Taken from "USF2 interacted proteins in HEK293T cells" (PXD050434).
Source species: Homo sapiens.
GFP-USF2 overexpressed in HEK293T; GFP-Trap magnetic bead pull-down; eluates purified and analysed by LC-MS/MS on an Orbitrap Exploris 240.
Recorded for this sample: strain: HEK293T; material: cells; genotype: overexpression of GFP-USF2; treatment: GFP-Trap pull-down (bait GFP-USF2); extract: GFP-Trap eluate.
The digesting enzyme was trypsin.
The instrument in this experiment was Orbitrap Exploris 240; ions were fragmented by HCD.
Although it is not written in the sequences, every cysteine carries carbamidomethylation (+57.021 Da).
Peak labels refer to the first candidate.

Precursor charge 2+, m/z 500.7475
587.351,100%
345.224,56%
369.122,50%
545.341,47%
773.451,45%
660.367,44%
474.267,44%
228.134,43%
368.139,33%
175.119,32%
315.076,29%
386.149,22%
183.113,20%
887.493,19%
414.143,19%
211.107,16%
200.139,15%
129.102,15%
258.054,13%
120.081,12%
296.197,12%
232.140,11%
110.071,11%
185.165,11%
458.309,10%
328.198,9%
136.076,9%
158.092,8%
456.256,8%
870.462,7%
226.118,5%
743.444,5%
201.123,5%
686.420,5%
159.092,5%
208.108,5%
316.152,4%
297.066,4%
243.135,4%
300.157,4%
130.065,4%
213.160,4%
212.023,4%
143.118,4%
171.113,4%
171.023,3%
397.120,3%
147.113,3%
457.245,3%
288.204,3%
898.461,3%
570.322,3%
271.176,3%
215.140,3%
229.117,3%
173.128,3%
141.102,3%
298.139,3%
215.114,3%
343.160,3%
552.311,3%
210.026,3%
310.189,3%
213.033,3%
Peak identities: y1 +R (175.119); y2 +I (288.204); y3 +G (345.224); y4 +E (474.267); y5 +L (587.351); y6 +V (686.420); y7 +G (743.444); b2 +CN(-nh3) (258.054); b3 +G (315.076); b4 +V (414.143); y1-NH3 (158.092); y2-NH3 (271.176); y3-NH3 (328.198); y4-H2O (456.256); y4-NH3 (457.245); y5-NH3 (570.322); b3-H2O (297.066); b4-NH3 (397.120); a4 (386.149); internal LEG (300.157)
Top candidate: CN(-nh3)GVLEGIR - 90%
Mods: ammonia loss on N2 | Molecular formula: C41H69N13O14S | Theoretical neutral mass: 999.4808 Da | Matched intensity: 42% | Cleavages seen: 7 of 8 | Neutral mass: 999.480 Da